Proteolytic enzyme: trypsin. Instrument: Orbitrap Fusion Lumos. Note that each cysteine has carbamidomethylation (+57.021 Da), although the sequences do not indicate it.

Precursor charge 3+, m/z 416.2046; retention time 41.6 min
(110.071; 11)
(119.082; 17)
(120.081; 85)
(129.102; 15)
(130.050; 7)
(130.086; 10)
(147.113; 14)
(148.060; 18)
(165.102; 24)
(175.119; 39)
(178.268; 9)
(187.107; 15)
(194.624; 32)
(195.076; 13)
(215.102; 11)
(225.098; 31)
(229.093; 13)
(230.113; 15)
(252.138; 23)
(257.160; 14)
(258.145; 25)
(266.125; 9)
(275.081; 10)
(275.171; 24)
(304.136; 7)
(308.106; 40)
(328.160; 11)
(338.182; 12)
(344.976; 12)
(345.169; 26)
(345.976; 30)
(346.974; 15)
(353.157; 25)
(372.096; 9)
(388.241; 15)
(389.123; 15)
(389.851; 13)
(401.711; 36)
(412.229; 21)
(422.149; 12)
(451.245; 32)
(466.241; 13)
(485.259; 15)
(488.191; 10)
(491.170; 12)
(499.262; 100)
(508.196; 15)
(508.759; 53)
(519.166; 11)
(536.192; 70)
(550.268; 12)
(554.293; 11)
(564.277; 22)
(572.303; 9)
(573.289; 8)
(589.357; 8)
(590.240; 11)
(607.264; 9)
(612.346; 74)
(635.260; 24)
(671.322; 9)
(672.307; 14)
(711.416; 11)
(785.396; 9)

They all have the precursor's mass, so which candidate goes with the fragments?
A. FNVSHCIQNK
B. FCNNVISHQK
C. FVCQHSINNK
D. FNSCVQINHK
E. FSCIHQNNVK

(B)
How many b and y ions does each candidate match? 2 for A, 11 for B, 2 for C, 2 for D and 2 for E.

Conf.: 99%
Fragment ions: 147.11 = y1+; 275.17 = y2+; 412.23 = y3+; 499.26 = y4+; 612.35 = y5+; 711.42 = y6+; 550.27 = y9++; 308.11 = b2+; 422.15 = b3+; 536.19 = b4+; 635.26 = b5+; 129.10 = y1-H2O+; 130.09 = y1-NH3+; 257.16 = y2-H2O+; 258.15 = y2-NH3+; 519.17 = b4-NH3+; 508.20 = a4+; 607.26 = a5+; 225.10 = internal-SH; 229.09 = internal-NN; 266.13 = internal-HQ; 275.08 = internal-CN; 328.16 = internal-NNV; 338.18 = internal-ISH; 353.16 = internal-SHQ; 389.12 = internal-CNN; 466.24 = internal-ISHQ; 488.19 = internal-CNNV; 110.07 = Imm-H; 120.08 = Imm-F